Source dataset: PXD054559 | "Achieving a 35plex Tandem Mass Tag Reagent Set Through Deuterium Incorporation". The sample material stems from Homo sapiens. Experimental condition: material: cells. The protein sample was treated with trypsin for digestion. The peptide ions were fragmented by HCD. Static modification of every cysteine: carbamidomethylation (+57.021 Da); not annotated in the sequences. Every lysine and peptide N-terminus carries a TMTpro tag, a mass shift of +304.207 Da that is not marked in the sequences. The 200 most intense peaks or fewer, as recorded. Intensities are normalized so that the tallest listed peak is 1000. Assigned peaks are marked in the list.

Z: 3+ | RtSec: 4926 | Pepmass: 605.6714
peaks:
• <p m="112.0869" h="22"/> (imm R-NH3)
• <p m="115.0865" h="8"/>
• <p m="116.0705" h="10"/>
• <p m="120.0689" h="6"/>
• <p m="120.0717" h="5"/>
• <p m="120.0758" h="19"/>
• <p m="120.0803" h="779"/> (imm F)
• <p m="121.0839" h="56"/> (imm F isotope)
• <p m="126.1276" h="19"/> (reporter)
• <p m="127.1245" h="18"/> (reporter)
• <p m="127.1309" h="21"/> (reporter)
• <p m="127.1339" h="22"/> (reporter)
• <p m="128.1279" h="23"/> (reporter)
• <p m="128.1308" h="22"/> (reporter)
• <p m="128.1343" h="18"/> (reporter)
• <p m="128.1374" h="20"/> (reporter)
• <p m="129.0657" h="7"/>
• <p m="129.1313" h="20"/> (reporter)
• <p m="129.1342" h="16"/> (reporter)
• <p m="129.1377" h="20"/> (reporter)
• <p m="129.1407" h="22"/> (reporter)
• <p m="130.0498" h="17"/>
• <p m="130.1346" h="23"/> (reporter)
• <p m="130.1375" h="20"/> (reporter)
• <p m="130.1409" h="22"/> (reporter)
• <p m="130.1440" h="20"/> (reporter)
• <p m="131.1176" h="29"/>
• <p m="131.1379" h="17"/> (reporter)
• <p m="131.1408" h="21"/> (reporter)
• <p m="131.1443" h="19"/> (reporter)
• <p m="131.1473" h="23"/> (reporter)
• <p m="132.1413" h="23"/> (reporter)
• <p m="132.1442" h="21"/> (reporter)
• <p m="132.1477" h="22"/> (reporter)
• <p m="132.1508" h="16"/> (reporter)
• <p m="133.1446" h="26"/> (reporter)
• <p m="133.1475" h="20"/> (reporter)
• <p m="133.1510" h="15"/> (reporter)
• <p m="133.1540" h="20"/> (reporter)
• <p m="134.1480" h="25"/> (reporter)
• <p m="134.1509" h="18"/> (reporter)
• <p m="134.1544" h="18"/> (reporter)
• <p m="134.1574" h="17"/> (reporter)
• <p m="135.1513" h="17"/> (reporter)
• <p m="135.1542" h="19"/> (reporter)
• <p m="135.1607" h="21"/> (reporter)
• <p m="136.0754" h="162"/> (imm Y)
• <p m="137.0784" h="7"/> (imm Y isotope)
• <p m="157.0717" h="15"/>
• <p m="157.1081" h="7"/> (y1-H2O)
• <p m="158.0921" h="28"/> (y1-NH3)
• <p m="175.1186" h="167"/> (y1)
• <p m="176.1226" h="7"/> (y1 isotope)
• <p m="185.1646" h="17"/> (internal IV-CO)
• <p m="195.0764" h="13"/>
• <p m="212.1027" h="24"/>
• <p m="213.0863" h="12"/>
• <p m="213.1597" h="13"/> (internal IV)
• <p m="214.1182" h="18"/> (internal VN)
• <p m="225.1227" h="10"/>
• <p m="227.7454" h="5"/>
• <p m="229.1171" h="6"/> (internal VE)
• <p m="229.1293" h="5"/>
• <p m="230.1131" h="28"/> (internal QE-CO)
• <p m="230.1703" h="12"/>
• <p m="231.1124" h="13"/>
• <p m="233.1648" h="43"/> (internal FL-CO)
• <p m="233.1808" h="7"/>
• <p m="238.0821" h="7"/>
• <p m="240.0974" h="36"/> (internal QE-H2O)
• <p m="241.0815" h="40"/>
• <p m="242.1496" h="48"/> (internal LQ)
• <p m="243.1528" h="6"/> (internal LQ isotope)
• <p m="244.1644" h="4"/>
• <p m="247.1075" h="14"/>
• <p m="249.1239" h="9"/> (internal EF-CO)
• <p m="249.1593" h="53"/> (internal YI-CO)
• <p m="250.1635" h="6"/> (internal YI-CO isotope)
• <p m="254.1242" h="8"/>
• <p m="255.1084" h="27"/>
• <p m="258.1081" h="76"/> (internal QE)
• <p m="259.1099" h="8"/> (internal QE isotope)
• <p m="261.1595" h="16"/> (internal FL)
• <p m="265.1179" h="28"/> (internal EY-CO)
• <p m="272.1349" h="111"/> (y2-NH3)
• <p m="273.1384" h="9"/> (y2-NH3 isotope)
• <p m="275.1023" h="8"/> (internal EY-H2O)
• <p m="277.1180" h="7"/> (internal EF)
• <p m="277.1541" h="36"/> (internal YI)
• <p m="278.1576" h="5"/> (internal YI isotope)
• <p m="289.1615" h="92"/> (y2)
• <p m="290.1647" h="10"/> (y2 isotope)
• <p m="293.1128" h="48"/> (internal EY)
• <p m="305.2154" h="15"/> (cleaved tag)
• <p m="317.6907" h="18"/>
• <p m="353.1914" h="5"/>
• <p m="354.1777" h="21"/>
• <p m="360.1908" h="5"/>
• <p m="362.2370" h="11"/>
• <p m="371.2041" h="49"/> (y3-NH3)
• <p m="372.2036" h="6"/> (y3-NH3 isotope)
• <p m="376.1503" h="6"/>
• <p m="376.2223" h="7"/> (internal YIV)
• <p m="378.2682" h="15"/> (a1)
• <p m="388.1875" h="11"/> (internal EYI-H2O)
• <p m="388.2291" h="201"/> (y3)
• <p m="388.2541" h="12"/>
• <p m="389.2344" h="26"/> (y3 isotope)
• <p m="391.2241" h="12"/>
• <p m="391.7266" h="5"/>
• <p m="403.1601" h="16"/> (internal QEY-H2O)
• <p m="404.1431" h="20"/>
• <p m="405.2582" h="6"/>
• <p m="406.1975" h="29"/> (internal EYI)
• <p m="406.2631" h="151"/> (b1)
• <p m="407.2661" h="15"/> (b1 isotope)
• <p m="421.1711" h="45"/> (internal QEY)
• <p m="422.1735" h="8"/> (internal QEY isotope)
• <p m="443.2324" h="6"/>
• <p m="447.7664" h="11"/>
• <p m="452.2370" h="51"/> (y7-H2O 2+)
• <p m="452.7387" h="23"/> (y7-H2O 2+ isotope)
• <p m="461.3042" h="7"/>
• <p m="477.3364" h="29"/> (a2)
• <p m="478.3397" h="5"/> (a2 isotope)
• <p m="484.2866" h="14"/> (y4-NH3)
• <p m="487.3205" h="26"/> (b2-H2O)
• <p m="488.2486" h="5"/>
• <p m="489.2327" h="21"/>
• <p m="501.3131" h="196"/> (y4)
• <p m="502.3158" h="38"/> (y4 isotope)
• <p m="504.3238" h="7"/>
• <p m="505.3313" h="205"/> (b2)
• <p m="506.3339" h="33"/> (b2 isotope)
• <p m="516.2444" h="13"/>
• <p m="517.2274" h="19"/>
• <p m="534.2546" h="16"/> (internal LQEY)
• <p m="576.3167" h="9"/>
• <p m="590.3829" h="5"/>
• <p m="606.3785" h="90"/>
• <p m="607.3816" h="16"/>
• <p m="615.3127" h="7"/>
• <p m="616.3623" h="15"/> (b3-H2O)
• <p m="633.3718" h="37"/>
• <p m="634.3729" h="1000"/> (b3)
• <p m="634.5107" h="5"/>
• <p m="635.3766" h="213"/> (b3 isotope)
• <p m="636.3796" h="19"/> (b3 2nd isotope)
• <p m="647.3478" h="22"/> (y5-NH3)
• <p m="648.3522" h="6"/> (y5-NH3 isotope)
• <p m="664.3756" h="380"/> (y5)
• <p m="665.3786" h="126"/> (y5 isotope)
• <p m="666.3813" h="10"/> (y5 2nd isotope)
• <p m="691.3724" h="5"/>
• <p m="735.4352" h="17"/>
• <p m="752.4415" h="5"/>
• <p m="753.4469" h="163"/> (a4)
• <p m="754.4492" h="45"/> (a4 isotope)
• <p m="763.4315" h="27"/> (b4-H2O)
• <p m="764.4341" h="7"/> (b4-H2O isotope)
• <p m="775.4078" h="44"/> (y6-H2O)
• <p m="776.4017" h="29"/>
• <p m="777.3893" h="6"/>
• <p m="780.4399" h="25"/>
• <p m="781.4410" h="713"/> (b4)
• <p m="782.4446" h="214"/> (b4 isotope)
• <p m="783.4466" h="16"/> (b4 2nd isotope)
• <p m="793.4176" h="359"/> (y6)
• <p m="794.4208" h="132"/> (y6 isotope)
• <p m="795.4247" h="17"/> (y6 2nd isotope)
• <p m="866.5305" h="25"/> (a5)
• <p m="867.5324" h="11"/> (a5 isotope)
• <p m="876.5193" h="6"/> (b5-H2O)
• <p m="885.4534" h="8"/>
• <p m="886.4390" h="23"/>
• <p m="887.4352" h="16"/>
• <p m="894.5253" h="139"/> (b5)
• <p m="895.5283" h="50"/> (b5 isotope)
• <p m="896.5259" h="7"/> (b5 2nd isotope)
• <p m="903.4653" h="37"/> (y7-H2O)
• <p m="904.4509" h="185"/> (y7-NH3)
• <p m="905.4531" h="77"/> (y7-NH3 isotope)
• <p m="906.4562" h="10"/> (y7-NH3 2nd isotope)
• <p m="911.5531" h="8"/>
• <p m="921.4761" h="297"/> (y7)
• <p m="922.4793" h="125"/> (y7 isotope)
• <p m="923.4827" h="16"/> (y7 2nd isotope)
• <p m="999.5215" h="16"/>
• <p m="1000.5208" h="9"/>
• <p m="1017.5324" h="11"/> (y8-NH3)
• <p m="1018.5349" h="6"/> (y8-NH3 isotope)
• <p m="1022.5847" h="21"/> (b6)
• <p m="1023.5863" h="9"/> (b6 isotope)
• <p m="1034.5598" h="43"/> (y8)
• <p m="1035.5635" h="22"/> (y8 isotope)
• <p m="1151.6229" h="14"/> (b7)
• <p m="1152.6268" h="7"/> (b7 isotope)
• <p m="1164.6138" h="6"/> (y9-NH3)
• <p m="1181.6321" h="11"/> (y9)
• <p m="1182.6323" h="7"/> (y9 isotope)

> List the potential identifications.
TVEFLQEYIVNR (0.99)

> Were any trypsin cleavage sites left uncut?
Zero.

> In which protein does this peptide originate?
A-kinase anchor protein 8 (AKAP8, O43823), residues 429 to 440.

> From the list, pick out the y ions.
y1, y2, y3, y4, y5, y6, y7, y8 and y9.

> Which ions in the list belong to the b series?
b1, b2, b3, b4, b5, b6 and b7.